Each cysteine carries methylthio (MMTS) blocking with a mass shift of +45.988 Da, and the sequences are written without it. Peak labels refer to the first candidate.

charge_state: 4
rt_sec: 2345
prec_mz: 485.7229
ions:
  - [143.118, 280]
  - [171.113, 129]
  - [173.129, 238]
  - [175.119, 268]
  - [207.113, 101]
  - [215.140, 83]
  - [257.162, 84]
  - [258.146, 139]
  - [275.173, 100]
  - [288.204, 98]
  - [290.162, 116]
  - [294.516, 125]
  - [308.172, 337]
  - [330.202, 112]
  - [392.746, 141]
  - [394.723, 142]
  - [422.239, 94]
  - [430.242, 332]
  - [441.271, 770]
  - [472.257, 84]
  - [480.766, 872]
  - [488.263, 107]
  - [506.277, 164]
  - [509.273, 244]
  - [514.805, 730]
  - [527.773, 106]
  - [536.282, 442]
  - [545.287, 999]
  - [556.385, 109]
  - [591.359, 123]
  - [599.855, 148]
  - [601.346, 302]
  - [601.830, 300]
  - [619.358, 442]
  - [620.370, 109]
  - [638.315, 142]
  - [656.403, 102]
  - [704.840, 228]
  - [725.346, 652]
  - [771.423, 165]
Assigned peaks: y1 (175.119), y5^2 (330.202), y6^2 (394.723), y7^2 (430.242), y8^2 (480.766), y9^2 (545.287), y10^2 (601.830), y12^2 (704.840), y8-17^2 (472.257), y9-18^2 (536.282)
Proposed sequence: MEDGVGCLETAEEAKRR (high)
Molecular formula: C76H130N24O29S3; Monoisotopic mass: 1938.8598 Da; Share of listed intensity explained: 37%; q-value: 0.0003; Protein match: Myosin-9 (Myh9, Q8VDD5); Protein positions: 1373-1389; Protein's organism: Mus musculus; Measured neutral mass: 1938.862 Da

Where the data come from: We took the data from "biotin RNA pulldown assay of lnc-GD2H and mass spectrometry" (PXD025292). Sample from Mus musculus. Experimental condition: strain: C2C12; material: myoblast cell protein extract; treatment: biotinylated lnc-GD2H RNA pulldown; extract: streptavidin RNA pulldown, excised gel band. For digestion, trypsin was used. These spectra were measured on Q Exactive.